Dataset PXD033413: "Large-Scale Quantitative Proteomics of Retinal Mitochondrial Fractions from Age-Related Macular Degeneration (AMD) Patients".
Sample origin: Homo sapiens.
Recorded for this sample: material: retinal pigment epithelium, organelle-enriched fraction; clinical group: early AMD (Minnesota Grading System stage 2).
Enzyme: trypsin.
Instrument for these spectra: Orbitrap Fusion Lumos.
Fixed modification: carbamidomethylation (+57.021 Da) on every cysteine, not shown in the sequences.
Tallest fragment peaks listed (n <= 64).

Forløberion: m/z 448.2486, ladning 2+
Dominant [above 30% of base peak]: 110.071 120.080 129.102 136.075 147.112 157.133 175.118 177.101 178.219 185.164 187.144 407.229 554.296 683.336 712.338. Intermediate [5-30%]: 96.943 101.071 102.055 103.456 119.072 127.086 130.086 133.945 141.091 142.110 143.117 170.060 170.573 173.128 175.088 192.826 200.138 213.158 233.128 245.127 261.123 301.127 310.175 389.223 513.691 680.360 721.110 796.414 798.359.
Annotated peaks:
147.112	y1
310.175	y2
407.229	y3
554.296	y4
683.336	y5
796.414	y6
213.158	b2
129.102	y1-H2O
130.086	y1-NH3
185.164	a2
102.055	imm E
120.080	imm F
136.075	imm Y
Ranked matches:
1. VIEFPYK	high, 99%
Mods: none
Formula: C45H66N8O11
Theoretical neutral mass: 894.4851 Da
Share of listed intensity explained: 44%
Backbone bonds with an ion: 6 of 6
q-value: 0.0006
Protein: Integrin alpha-V (ITGAV, P06756)
Location: 958-964
Precursor neutral mass: 894.483 Da
Termini: one end was not made by the enzyme